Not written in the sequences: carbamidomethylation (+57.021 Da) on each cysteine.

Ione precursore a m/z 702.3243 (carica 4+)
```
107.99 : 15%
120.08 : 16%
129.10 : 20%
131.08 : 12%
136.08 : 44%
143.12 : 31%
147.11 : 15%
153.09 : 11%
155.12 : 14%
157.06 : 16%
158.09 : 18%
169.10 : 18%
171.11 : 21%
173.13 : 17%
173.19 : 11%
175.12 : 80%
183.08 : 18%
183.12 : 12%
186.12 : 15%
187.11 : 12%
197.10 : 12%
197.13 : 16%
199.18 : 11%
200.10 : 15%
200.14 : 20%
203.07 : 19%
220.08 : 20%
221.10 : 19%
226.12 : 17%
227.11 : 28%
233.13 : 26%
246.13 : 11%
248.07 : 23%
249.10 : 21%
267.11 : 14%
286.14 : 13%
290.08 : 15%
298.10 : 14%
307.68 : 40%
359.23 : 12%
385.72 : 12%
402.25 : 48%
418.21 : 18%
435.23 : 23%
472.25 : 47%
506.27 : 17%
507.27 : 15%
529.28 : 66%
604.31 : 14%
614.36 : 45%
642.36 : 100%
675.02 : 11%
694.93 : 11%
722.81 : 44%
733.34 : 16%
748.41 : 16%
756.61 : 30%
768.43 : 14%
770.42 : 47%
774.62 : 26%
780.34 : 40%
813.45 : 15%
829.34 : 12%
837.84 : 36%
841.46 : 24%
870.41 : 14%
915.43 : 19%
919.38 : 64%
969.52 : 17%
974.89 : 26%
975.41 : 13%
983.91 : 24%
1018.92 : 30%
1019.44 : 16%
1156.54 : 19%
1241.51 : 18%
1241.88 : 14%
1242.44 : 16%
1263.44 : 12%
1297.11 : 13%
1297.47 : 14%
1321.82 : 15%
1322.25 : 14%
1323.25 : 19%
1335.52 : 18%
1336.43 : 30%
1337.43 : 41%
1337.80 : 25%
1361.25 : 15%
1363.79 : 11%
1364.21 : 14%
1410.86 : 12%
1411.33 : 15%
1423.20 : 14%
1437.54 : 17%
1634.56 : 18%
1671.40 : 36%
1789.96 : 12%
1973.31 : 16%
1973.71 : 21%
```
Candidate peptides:
  SRLDGLQAQYDDECREHESDVQR (0.99)
PTMs: only the fixed ones
Formula: C112H176N38O45S
Protein's organism: Mytilus galloprovincialis
Observed mass: 2805.268 Da
Order not fixed by the main ion series: S1-D4, E13-E16, S19-D20, V21-Q22
Ions assigned:
ion	m/z
y1	175.12
y3	402.25
y5	604.31
y6	733.34
y7	870.41
y11(2+)	722.81
y12(2+)	780.34
y13(2+)	837.84
y14(2+)	919.38
y16(2+)	1018.92
b4	472.25
b5	529.28
b6	642.36
b7	770.42
b7(2+)	385.72
b8	841.46
b9	969.52
y1-NH3	158.09
y13-NH3(2+)	829.34
y15-NH3(2+)	974.89
b2-NH3	227.11
a6	614.36
Imm-Y	136.08

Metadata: The sample under study is from Mytilus galloprovincialis. Marine mussels were exposed for 3 days to benzo[a]pyrene, fullerene (nC60) or mixtures of benzo[a]pyrene with 1 mg/L nC60, against a DMSO vehicle control, to study the interaction of the two contaminants. Label-free shotgun proteomics of digestive gland tissue (3 pooled mussels per replicate) was used alongside DNA damage biomarkers and chemical uptake measurements. Proteins were subjected to digestion with trypsin. The instrument in this experiment was LTQ Orbitrap Velos.